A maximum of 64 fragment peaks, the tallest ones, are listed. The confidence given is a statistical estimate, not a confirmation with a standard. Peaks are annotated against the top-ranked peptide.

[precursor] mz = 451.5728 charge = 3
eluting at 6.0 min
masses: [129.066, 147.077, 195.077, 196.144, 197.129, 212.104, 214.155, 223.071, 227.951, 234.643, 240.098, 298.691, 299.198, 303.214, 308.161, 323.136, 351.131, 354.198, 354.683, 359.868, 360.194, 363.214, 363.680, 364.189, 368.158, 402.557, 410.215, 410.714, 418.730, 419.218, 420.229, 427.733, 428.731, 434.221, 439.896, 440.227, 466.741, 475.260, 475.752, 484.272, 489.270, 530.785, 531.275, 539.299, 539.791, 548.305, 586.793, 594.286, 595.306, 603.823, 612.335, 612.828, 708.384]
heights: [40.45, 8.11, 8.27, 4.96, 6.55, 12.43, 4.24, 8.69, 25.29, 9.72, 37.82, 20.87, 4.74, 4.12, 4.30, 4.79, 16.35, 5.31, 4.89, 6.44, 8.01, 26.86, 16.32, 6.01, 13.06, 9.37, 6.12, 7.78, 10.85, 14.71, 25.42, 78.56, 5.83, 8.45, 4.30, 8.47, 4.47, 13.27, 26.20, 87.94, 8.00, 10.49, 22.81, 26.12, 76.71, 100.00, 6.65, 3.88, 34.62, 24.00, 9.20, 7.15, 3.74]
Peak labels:
| m/z | ion |
|---|---|
| 303.214 | y2 +RK |
| 298.691 | y4++ +HR |
| 363.214 | y5++ +E |
| 427.733 | y6++ +E |
| 484.272 | y7++ +I |
| 548.305 | y8++ +Q |
| 612.335 | y9++ +Q |
| 418.730 | y6-H2O++ |
| 419.218 | y6-NH3++ |
| 539.299 | y8-H2O++ |
| 539.791 | y8-NH3++ |
| 603.823 | y9-NH3++ |
| 240.098 | b2-H2O |
| 368.158 | b3-H2O |
Interpretation: EQQIEEHRRK - 99%
Formula: C55H93N21O19
Precursor mass error: +0.7 ppm
Share of listed intensity explained: 56%
Cleavages seen: 7 of 9
Measured neutral mass: 1351.697 Da

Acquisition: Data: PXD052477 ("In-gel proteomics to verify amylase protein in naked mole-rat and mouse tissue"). Organisms in this study: Mus musculus and Heterocephalus glaber. Tissue homogenized in RIPA, SDS-PAGE, gel bands (22-65 kDa) excised, reduced, alkylated, trypsin digested, StageTip cleanup; nanoLC C18 on Orbitrap Exploris 480 with FAIMS (-40/-60 V), DDA top 12. Conditions of this sample: extract: in-gel tryptic digest. Digestion: trypsin. Instrument: Orbitrap Exploris 480 (fragmentation by HCD).